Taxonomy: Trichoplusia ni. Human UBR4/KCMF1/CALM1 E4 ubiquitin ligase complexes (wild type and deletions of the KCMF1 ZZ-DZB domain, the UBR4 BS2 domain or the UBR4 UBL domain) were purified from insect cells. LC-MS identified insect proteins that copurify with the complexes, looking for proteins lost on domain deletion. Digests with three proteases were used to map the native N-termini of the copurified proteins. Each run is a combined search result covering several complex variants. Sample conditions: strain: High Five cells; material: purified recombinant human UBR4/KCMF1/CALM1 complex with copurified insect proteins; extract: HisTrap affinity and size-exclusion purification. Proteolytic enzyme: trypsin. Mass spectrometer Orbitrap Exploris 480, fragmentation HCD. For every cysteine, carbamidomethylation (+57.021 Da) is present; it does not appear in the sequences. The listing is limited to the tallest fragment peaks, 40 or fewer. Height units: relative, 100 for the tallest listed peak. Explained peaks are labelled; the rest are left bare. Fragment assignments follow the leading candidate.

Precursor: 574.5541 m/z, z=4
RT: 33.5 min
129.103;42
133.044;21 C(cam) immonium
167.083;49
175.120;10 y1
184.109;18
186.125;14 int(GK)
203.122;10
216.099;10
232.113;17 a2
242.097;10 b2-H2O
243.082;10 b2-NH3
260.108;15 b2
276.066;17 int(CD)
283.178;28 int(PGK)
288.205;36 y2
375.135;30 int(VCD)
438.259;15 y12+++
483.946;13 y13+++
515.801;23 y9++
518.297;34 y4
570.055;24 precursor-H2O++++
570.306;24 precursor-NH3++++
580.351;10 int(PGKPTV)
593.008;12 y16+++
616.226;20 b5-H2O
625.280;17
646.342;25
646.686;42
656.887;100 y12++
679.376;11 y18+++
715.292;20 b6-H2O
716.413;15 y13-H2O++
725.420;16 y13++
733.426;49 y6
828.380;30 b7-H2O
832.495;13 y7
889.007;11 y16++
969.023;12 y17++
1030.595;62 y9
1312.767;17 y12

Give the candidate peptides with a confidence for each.
* QMVCDVLHPGKPTVSKTEIR - 0.99

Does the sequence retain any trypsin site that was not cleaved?
1, located after K16.